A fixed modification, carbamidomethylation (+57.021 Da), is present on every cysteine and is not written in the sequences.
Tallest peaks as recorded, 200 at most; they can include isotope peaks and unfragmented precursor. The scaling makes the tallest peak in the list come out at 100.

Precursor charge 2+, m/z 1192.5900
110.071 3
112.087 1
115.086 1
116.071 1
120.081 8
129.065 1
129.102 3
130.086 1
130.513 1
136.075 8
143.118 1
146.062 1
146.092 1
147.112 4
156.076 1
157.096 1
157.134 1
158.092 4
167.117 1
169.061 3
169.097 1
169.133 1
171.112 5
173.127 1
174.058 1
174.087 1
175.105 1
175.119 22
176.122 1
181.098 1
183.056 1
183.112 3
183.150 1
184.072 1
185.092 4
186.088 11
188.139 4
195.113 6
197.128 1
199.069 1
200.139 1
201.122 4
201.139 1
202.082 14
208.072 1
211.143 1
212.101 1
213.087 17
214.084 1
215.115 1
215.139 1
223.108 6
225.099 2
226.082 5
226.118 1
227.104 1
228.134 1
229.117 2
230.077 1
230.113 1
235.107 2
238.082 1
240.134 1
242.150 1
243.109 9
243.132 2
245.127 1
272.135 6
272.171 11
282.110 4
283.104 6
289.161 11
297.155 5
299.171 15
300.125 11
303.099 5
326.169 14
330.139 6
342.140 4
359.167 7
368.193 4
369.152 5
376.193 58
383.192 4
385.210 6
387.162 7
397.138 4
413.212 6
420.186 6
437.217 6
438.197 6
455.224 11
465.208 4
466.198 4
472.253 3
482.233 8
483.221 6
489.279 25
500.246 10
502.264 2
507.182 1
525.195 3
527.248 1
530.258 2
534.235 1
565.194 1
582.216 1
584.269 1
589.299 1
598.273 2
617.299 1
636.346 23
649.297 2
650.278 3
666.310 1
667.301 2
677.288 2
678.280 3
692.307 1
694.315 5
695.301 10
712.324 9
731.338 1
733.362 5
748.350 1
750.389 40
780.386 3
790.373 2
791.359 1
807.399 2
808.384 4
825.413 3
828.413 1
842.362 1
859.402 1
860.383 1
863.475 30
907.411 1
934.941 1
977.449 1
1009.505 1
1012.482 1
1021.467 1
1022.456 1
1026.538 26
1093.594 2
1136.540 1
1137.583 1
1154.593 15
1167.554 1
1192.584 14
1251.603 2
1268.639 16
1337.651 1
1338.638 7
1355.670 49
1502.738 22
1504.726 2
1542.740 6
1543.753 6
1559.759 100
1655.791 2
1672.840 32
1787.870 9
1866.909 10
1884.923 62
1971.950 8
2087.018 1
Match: IGQNSPDIGFSNQYLNFISNR (secure, 99%)
Chemical formula: C105H158N30O34 | Mass error: +4.1 ppm | Bonds covered: 19 of 20 | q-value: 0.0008 | Measured neutral mass: 2383.165 Da
Assigned peaks: 175.12 (y1 +R) | 289.16 (y2 +N) | 376.19 (y3 +S) | 489.28 (y4 +I) | 636.35 (y5 +F) | 750.39 (y6 +N) | 863.48 (y7 +L) | 1026.54 (y8 +Y) | 1154.59 (y9 +Q) | 1268.64 (y10 +N) | 1355.67 (y11 +S) | 1502.74 (y12 +F) | 1559.76 (y13 +G) | 780.39 (y13^2) | 1672.84 (y14 +I) | 1787.87 (y15 +D) | 1884.92 (y16 +P) | 1971.95 (y17 +S) | 171.11 (b2 +IG) | 299.17 (b3 +Q) | 413.21 (b4 +N) | 500.25 (b5 +S) | 712.32 (b7 +PD) | 825.41 (b8 +I) | 158.09 (y1-17) | 272.14 (y2-17) | 359.17 (y3-17) | 472.25 (y4-17) | 733.36 (y6-17) | 1009.51 (y8-17) | 1251.60 (y10-17) | 1337.65 (y11-18) | 1338.64 (y11-17) | 1542.74 (y13-17) | 828.41 (y14-17^2) | 1866.91 (y16-18) | 482.23 (b5-18) | 483.22 (b5-17) | 694.32 (b7-18) | 695.30 (b7-17) | 807.40 (b8-18) | 808.38 (b8-17) | 1012.48 (b10-17) | 143.12 (a2) | 1192.58 (p^2) | 157.10 (internal SP-28) | 173.13 (internal IS-28) | 174.09 (internal NS-28) | 183.11 (internal IS-18) | 184.07 (internal NS-18) | 185.09 (internal SP) | 186.09 (internal GQ) | 200.14 (internal LN-28) | 201.12 (internal IS) | 202.08 (internal NS) | 213.09 (internal PD) | 215.12 (internal QN-28) | 228.13 (internal LN) | 229.12 (internal DI) | 235.11 (internal FS) | 243.11 (internal QN) | 326.17 (internal PDI) | 330.14 (internal QNS) | 383.19 (internal PDIG) | 387.16 (internal GQNS) | 530.26 (internal PDIGF) | 112.09 (imm. R-17) | 120.08 (imm. F) | 136.08 (imm. Y) | 176.12 (y1 M+1) | 1543.75 (y13-17 M+1)

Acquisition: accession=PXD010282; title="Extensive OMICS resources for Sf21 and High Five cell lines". The study covers Spodoptera frugiperda and Trichoplusia ni. Conditions of this sample: strain: Sf21; material: cells; extract: tryptic peptides, high pH reversed-phase prefractionated; method: MaxQuant Andromeda peak list, HCD FTMS. Proteolysis was carried out with trypsin. Fragment m/z values are singly charged equivalents where a charge could be assigned, and as recorded otherwise.